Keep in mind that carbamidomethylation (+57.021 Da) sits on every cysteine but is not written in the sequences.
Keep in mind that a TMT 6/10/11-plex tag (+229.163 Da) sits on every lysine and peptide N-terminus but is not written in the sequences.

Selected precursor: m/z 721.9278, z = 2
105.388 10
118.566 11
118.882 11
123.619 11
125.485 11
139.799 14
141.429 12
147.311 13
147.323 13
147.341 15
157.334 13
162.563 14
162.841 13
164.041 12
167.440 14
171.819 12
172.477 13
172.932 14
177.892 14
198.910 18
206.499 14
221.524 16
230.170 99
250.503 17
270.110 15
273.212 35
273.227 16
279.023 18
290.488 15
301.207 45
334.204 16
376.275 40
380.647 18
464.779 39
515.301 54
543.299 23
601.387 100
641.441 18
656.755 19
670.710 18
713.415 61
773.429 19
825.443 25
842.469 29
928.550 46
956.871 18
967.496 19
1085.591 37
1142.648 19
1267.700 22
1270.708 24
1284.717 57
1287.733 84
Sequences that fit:
#1 AVDNGRPQK | 0.85
Formula: C56[13C]8H109N17[15N]2O18 | Bonds covered: 4 of 8
Fragment annotation:
376.275,y1
601.387,y3
928.550,y6
464.779,y6++
1142.648,y8
301.207,b1
515.301,b3
842.469,b6
825.443,b6-NH3
273.212,a1
713.415,prec-NH3++
230.170,cleaved tag

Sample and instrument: This one is from Homo sapiens. Sample conditions: material: secretome (cell culture supernatant). The digesting enzyme was trypsin. Acquisition was done on Q Exactive.